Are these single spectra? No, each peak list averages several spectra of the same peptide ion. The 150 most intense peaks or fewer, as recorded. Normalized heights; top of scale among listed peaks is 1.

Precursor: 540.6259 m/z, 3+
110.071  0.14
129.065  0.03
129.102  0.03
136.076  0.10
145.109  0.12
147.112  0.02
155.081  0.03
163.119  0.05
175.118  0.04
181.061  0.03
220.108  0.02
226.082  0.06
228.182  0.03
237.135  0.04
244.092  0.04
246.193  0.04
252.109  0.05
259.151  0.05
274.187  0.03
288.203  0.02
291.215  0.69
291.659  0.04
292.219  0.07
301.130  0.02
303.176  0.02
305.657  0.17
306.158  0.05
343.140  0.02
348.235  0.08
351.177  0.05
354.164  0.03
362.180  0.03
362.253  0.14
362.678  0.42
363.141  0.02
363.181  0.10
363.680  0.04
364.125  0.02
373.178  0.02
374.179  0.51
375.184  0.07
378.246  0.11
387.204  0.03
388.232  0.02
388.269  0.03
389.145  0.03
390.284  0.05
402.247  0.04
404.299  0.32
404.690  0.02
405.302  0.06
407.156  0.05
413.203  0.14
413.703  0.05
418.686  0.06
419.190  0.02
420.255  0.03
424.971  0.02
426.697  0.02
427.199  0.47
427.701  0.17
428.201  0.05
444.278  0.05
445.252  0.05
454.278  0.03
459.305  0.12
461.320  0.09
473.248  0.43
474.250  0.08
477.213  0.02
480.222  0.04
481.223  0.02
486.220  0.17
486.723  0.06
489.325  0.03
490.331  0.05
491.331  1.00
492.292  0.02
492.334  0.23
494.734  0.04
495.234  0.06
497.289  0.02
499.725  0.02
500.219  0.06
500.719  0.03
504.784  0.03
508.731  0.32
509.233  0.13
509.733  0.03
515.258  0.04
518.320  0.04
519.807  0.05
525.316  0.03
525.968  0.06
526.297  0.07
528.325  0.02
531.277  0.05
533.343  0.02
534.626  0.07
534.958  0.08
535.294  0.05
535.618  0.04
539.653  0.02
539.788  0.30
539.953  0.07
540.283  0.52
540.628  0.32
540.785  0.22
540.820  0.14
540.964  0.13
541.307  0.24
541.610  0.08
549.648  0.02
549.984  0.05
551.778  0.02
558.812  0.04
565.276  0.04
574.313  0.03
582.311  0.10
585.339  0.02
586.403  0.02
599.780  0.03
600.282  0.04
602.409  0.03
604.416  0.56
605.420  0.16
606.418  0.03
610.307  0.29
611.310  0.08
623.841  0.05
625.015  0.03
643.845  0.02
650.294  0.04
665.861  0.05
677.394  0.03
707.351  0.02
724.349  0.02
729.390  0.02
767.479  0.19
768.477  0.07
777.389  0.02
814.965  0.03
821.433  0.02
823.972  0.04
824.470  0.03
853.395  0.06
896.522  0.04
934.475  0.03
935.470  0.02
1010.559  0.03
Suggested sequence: [+144.1021]-NDVHNEYISIK[+144.1021] [confident]
Mods: an iTRAQ 4-plex tag on the N-terminus and an iTRAQ 4-plex tag on K11
Monoisotopic mass: 1618.8559 Da
Intensity explained: 67%
Labelled peaks: 291.215: y1; 404.299: y2; 491.331: y3; 604.416: y4; 767.479: y5; 896.522: y6; 1010.559: y7; 574.313: y8++; 259.151: b1; 374.179: b2; 473.248: b3; 610.307: b4; 305.657: b4++; 724.349: b5; 362.678: b5++; 853.395: b6; 427.199: b6++; 508.731: b7++; 565.276: b8++; 274.187: y1-NH3; 586.403: y4-H2O; 354.164: b5-NH3++; 418.686: b6-NH3++; 499.725: b7-H2O++; 500.219: b7-NH3++; 599.780: b9-H2O++; 600.282: b9-NH3++; 445.252: a3; 582.311: a4; 534.626: precursor-H2O+++; 540.628: precursor+++; 226.082: NE-H2O internal; 237.135: VH internal; 244.092: NE internal; 252.109: HN internal; 351.177: VHN internal; 389.145: NEY-H2O internal; 407.156: NEY internal; 480.222: VHNE internal; 110.071: H immonium; 136.076: Y immonium; 145.109: intact tag; 292.219: y1 iso1; 306.158: b4++ iso1; 363.181: b5++ iso1; 363.680: b5++ iso2; 375.184: b2 iso1; 405.302: y2 iso1; 419.190: b6-NH3++ iso1; 427.701: b6++ iso1; 428.201: b6++ iso2; 474.250: b3 iso1; 481.223: VHNE internal iso1; 492.334: y3 iso1; 500.719: b7-NH3++ iso1; 509.233: b7++ iso1; 509.733: b7++ iso2; 534.958: precursor-H2O+++ iso1; 535.294: precursor-H2O+++ iso2; 540.964: precursor+++ iso1; 541.307: precursor+++ iso2; 605.420: y4 iso1; 606.418: y4 iso2; 611.310: b4 iso1; 768.477: y5 iso1

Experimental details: Sample from Plasmodium falciparum. The method of fragmentation was HCD.